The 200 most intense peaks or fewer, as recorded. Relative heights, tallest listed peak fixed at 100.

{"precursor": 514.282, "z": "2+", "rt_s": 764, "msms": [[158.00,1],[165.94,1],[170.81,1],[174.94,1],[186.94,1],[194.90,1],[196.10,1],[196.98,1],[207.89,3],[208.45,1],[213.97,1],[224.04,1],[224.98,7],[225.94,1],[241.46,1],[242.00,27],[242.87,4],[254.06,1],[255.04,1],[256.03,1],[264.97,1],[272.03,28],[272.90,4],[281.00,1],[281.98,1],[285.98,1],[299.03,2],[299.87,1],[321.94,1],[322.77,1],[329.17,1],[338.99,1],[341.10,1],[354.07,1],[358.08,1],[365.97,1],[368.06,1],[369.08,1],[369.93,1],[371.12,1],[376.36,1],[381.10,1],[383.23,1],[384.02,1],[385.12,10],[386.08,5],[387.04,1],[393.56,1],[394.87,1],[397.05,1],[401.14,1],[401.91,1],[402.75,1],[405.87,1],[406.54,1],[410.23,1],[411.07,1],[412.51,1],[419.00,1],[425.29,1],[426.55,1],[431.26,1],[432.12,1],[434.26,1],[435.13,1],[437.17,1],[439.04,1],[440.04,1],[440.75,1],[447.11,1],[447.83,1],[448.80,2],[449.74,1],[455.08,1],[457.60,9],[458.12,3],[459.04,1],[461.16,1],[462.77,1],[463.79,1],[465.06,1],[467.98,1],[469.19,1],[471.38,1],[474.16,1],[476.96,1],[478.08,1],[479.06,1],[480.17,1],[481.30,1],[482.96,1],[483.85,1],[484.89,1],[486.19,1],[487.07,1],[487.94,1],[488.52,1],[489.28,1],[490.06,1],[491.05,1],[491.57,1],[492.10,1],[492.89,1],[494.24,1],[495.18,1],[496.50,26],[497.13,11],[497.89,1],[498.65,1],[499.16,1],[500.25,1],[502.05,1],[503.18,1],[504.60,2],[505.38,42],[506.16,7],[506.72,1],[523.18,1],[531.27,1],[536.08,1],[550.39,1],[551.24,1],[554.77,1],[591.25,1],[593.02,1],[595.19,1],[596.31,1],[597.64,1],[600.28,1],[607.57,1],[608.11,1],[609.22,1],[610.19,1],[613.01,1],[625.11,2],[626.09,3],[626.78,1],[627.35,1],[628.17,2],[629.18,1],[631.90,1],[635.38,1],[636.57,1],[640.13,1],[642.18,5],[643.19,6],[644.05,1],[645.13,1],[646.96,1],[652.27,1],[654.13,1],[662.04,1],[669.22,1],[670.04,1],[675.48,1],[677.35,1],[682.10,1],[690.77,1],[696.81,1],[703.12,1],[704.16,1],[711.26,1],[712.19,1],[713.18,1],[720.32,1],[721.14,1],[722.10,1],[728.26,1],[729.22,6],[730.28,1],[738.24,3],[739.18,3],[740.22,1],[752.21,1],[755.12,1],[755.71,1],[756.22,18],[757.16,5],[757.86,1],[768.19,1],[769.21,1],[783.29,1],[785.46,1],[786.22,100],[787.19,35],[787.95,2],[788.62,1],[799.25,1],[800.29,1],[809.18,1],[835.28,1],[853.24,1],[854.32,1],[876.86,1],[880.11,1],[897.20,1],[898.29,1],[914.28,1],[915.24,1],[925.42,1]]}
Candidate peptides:
1. LGAGTPCRPR (confidence 75%)
Precursor neutral mass: 1026.549 Da
Marked peaks: 224.98: b3-NH3 | 242.00: b3 | 272.03: y2 | 299.03: b4 | 385.12: y7-H2O^2 or y7-NH3^2 | 457.60: y9^2 | 497.13: b6 | 505.38: prec-H2O^2 | 729.22: y6 | 730.28: y6 M+1 | 738.24: b8-H2O | 756.22: b8 | 757.16: b8 M+1 | 786.22: y7 | 787.19: y7 M+1

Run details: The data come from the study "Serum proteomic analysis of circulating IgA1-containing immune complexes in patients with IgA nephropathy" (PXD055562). Species: Homo sapiens. Proteolysis: trypsin. The instrument was LTQ Orbitrap Velos. Fragment masses are of low resolution, good to about 0.5 m/z.